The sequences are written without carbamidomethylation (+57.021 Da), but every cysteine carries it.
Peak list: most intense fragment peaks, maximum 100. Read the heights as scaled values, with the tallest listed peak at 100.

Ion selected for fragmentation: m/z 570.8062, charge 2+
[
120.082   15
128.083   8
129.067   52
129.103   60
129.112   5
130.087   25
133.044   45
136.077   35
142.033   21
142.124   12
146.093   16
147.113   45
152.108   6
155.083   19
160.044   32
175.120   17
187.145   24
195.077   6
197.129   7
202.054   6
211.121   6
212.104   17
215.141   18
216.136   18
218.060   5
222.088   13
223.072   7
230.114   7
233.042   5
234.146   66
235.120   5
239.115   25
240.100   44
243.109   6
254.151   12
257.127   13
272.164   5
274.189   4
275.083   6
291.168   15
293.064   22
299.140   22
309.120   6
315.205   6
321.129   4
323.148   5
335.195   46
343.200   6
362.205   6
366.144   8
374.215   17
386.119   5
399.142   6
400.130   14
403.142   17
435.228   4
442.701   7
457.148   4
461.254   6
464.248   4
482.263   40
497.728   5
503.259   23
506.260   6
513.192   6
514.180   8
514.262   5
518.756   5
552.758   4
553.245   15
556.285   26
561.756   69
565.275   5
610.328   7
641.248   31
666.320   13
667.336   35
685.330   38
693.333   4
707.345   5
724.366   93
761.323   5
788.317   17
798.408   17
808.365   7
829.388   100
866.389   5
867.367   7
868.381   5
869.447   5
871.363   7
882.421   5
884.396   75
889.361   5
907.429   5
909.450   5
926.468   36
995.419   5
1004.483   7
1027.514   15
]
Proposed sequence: LTGAIEGHQSK (prob. 99%)
Chemical formula: C48H81N15O17
Calculated mass: 1139.5935 Da
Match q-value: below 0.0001
Order taken from the database: G7-H8
Fragment assignments: 129.103 is y1-H2O | 130.087 is y1-NH3 | 147.113 is y1 | 187.145 is a2 | 197.129 is b2-H2O | 212.104 is int(TGA-H2O) | 215.141 is b2 | 216.136 is y2-H2O | 230.114 is int(TGA) | 234.146 is y2 | 254.151 is b3-H2O | 272.164 is b3 | 315.205 is a4 | 323.148 is int(GHQ) | 343.200 is b4 | 362.205 is y3 | 435.228 is y8(2+) | 514.262 is y10(2+) | 556.285 is y5 | 685.330 is y6 | 798.408 is y7 | 869.447 is y8 | 909.450 is y9-NH3 | 926.468 is y9 | 1027.514 is y10

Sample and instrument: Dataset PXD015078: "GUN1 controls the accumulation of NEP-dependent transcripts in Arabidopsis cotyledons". Origin (species): Arabidopsis thaliana. Sample conditions: strain: Col-0; genotype: wild type; material: seedlings (cotyledons); treatment: lincomycin; time: 6 days after sowing; extract: soluble protein fraction. Protease: trypsin. Mass spectrometer used: Q Exactive.